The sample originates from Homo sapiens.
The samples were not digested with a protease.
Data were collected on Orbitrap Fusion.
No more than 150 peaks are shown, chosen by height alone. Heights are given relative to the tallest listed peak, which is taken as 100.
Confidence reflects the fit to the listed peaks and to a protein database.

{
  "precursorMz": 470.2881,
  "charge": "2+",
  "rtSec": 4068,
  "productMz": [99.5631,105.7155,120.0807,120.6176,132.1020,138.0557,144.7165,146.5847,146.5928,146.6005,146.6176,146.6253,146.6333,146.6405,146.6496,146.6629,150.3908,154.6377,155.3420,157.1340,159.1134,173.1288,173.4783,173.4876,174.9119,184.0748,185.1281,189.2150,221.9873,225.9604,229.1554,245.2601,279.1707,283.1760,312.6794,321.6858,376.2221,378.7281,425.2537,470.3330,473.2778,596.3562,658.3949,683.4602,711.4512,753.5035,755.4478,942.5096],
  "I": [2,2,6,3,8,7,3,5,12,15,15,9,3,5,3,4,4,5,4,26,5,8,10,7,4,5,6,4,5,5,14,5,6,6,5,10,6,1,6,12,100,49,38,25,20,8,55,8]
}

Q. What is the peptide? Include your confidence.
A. ALPGKPPFL
Confidence in the match: 99%

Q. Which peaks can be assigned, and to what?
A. imm. F = 120.0807; y1 = 132.1020; a2 = 157.1340; b2 = 185.1281; y2 = 279.1707; internal PGK = 283.1760; y3 = 376.2221; y4 = 473.2778; y6 = 658.3949; y7 = 755.4478